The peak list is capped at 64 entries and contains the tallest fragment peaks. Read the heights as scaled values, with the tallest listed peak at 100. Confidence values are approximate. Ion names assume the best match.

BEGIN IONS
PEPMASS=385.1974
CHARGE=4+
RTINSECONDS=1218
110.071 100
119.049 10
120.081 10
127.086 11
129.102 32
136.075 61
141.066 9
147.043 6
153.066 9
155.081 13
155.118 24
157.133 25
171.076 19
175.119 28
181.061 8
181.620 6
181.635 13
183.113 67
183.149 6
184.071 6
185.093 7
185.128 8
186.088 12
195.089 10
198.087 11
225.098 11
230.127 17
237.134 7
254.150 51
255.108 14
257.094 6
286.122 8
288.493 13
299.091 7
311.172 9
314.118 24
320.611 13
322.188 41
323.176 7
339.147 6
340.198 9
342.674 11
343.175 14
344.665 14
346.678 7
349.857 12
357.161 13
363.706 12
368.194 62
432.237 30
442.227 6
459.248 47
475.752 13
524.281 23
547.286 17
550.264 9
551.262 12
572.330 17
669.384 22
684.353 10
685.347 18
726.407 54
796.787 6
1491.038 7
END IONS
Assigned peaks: {"y1": 175.119, "y2": 322.188, "y3": 459.248, "y3^2": 230.127, "y4": 572.330, "y5": 669.384, "y6": 726.407, "y6^2": 363.706, "y7^2": 432.237, "y7^3": 288.493, "y8^2": 475.752, "y9^2": 524.281, "y9^3": 349.857, "b2-64": 198.087, "Imm-H": 110.071, "Imm-F": 120.081}
Suggested sequence: M(ox)NTKPSHGPIHFR
ID confidence: confident, 99%
PTMs: oxidation on M1; Calculated mass: 1536.7620 Da; Matched intensity: 38%; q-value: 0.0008

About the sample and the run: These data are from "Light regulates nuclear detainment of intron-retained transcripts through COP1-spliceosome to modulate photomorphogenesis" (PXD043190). The sample is from Arabidopsis thaliana. Recorded for this sample: genotype: DCS1 overexpression (YFP tag); treatment: immunoprecipitation bait DCS1 (YFP tag). Enzyme: trypsin. Precursors were fragmented using HCD; instrument: Orbitrap Fusion.